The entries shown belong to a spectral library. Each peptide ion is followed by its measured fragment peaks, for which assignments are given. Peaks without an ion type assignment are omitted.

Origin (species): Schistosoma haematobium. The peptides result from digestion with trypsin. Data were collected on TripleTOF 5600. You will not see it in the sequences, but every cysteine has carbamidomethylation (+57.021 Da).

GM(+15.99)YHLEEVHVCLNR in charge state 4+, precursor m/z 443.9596
1772.8306 / 100.0 (p)
110.0721 / 84.8 (imm. H)
562.2748 / 57.7 (y4)
1268.6505 / 28.9 (y10)
1155.5538 / 28.9 (y9)
661.3445 / 28.9 (y5)
86.0971 / 24.7 (imm. L/I)
402.2467 / 23.7 (y3)
441.1826 / 23.7 (b4-CH4SO)
523.5939 / 18.9 (y12+++)
1026.5026 / 17.9 (y8)
273.1368 / 14.7 (y4-NH3++)
175.1209 / 13.5 (y1)
136.0756 / 13.4 (imm. Y)
414.2083 / 12.8 (internal YHL)
509.2370 / 11.6 (internal HLEE)
1137.5433 / 11.6 (y9-H2O)
272.1380 / 11.3 (y2-NH3)
798.4049 / 11.3 (y6)
372.1809 / 10.9 (internal LEE)
469.2542 / 10.4 (y11+++)
289.1605 / 10.3 (y2)
683.3175 / 8.5 (b6-CH4SO)
366.1790 / 8.2 (internal EVH)
495.2179 / 8.2 (internal EEVH)
1112.4910 / 8.2 (b9)
1048.4833 / 7.5 (b9-CH4SO)
385.2236 / 6.5 (y3-NH3)
911.4397 / 6.5 (b8-CH4SO)
102.0577 / 6.2 (imm. E)
897.4686 / 6.2 (y7)
Certainty: 98%

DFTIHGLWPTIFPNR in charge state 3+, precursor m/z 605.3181
533.2852 / 100.0 (y4)
386.2167 / 78.6 (y3)
970.4797 / 66.7 (b8)
646.3680 / 62.9 (y5)
784.4016 / 56.2 (b7)
747.4144 / 54.2 (y6)
844.4683 / 50.7 (y7)
235.1086 / 46.7 (a2)
826.4623 / 44.2 (y7-H2O)
671.3165 / 31.5 (b6)
369.1893 / 27.3 (y3-NH3)
942.4938 / 25.6 (a8)
308.1748 / 24.4 (internal IHG)
159.0920 / 23.9 (imm. W)
195.0888 / 21.3 (internal HG)
1150.5684 / 19.7 (b10-H2O)
346.1417 / 18.4 (b3-H2O)
364.1519 / 16.9 (b3)
614.2927 / 15.0 (b5)
120.0809 / 14.5 (imm. F)
263.1032 / 13.7 (b2)
110.0715 / 12.9 (imm. H)
516.2573 / 12.1 (y4-NH3)
827.4479 / 12.1 (y7-NH3)
86.0970 / 10.8 (imm. L/I)
272.1350 / 10.5 (y2-NH3)
181.0984 / 10.5 (internal PT-H2O)
494.2513 / 10.0 (internal HGLW)
756.4058 / 9.7 (a7)
199.1080 / 9.5 (internal PT)
1319.7052 / 9.3 (y11-H2O)
1168.5815 / 8.9 (b10)
171.1139 / 8.7 (internal GL)
175.1181 / 8.7 (y1)
766.3853 / 8.4 (b7-H2O)
459.2237 / 8.0 (b4-H2O)
653.3062 / 6.7 (b6-H2O)
352.1995 / 6.4 (internal TIH)
251.1491 / 6.3 (internal IH)
267.1492 / 6.3 (y4++)
1067.5226 / 5.9 (b9)
212.1034 / 5.3 (internal PN)
193.6142 / 5.0 (y3++)
1012.5415 / 5.0 (y8-H2O)
952.4730 / 4.7 (b8-H2O)
409.2221 / 4.7 (internal TIHG)
632.3253 / 4.5 (b11-H2O++)
729.3967 / 4.5 (y6-H2O)
1533.8468 / 4.0 (y13-H2O)
476.7365 / 3.9 (b8-H2O++)
289.1614 / 3.7 (y2)
357.1920 / 3.6 (internal GLW)
1551.8557 / 3.5 (y13)
Certainty: 99%